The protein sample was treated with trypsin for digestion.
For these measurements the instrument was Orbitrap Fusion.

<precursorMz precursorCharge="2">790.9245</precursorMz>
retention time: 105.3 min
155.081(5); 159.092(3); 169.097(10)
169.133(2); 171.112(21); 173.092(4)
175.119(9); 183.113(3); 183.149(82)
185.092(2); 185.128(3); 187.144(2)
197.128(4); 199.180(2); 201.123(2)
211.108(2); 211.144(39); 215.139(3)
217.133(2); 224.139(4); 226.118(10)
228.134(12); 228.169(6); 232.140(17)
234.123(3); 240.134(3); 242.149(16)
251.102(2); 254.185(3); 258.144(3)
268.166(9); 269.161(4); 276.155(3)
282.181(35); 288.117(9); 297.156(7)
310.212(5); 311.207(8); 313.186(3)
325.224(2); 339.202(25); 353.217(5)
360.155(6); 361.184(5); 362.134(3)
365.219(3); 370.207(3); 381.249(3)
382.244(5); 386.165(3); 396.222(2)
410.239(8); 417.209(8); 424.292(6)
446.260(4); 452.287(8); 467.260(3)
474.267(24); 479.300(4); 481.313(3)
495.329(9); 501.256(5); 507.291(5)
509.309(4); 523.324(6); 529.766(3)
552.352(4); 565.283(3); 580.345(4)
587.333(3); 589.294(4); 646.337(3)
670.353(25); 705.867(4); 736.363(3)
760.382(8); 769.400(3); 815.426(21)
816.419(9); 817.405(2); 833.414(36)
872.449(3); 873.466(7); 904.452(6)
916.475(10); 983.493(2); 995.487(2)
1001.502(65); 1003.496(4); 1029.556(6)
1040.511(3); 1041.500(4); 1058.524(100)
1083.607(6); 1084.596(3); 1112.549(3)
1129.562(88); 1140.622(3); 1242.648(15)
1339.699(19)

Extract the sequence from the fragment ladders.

Precursor m/z 790.9245, charge 2+, neutral mass 1579.834 Da.

y series read C-terminus first; origin at water plus a proton (19.018):
y1 175.119: +156.101 = R
y2 232.140: +57.021 = G
y3 361.184: +129.044 = E
y4 474.267: +113.083 = L/I
y5 589.294: +115.027 = D
y6 736.363: +147.069 = F
y7 833.414: +97.051 = P
y8 904.452: +71.038 = A
y9 1001.502: +97.050 = P
y10 1058.524: +57.022 = G
y11 1129.562: +71.038 = A
y12 1242.648: +113.086 = L/I
y13 1339.699: +97.051 = P
Whole peptide (MH+) minus the last y ion: 241.14 = perhaps L/I + Q (order unknown)

The b-ion series, read from the N-terminus, with a start of 1.007 (one proton):
b2 171.112: +170.105 = perhaps A + V, or G + L/I (order unknown)
b3 242.149: +71.037 = A
b4 339.202: +97.053 = P
b5 452.287: +113.085 = L/I
b6 523.324: +71.037 = A
b7 580.345: +57.021 = G

Sequence with mass gaps: [gap 170.105]APLAGPAPFDLEGR. L stands for leucine or isoleucine, which have the same mass.

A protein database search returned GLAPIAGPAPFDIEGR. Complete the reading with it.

170.105: GL, 170.106 by calculation
Peptide mass: 1579.836 Da (calculated).

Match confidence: 99%
Matched peaks:
- y10+, 1058.524
- y11+, 1129.562
- internal PI-CO, 183.149
- y9+, 1001.502
- internal PI, 211.144
- y7+, 833.414
- internal LAP, 282.181
- b4+, 339.202
- y13++, 670.353
- y4+, 474.267
- b2+, 171.112
- y13+, 1339.699
- y2+, 232.140
- b3+, 242.149
- y12+, 1242.648
- internal AP, 169.097
- internal AGP, 226.118
- a6+, 495.329
- y1+, 175.119
- b5+, 452.287
- a4+, 311.207
- internal AGPA, 297.156
- internal PFD, 360.155
- b6+, 523.324
- y8+, 904.452
- a5+, 424.292
- internal GP, 155.081
- y3+, 361.184
- internal PIAGPA, 507.291
- y9++, 501.256
- internal APIA, 353.217
- y10-NH3+, 1041.500
- a7+, 552.352
- b7+, 580.345
- b3-H2O+, 224.139
- y14++, 705.867
- y5+, 589.294
- y11++, 565.283
- y10-H2O+, 1040.511
- y6+, 736.363
- y10++, 529.766
- internal LA, 185.128
- y9-H2O+, 983.493
Likely interfering peptide: LNVGDGLSDGVTTGPLINAEAVEK (3+), giving b2+ 228.134, y2+ 276.155, y4+ 446.260, y6+ 646.337, y7+ 760.382, y8+ 873.466, y10+ 1083.607, y11+ 1140.622